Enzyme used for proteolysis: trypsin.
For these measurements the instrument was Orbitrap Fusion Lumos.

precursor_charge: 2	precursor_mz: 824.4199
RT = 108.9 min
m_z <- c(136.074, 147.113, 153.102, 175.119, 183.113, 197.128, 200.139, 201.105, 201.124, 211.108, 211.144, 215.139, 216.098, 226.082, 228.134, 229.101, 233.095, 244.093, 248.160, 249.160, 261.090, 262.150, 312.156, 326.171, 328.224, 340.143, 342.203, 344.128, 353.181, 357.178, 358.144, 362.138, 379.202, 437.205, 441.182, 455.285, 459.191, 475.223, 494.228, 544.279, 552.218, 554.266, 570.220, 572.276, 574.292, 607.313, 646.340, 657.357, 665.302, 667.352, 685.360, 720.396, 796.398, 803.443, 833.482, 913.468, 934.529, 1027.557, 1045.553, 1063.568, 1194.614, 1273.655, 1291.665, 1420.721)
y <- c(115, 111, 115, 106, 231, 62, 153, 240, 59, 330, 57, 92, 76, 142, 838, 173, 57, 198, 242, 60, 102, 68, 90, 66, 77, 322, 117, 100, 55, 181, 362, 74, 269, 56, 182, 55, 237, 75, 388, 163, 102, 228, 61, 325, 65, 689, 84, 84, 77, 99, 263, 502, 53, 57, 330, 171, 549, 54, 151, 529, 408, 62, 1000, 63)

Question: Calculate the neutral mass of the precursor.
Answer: Subtract 1.00728 from the m/z and multiply the result by 2: 1646.825 Da.

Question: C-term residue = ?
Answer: Lysine, i.e. K.

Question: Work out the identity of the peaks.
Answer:
y1 +K: 147.113
y2 +T: 248.160
y3 +M: 379.202
y4 +D: 494.228
y5 +L: 607.313
y6 +I: 720.396
y7 +L: 833.482
y8 +T: 934.529
y9 +E: 1063.568
y10 +M: 1194.614
y11 +P: 1291.665
y11^2: 646.340
y12 +E: 1420.721
b2 +LN: 228.134
b3 +E: 357.178
y9-H2O: 1045.553
y11-H2O: 1273.655
b2-NH3: 211.108
b4-NH3: 437.205
a2: 200.139
TL-H2O internal: 197.128
PM-CO internal: 201.105
TL internal: 215.139
NE-CO internal: 216.098
NE-H2O internal: 226.082
PM internal: 229.101
MT internal: 233.095
NE internal: 244.093
ME internal: 261.090
TLI internal: 328.224
ILD internal: 342.203
MET-H2O internal: 344.128
EPM internal: 358.144
MET internal: 362.138
LILD internal: 455.285
PMET internal: 459.191
METL internal: 475.223
PMETL internal: 572.276
PMETLI internal: 685.360

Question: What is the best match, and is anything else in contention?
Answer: LNEPMETLILDMTK
Assignment confidence: 99%

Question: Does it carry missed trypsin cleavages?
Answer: Count: 0.

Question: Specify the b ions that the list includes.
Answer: b2 and b3.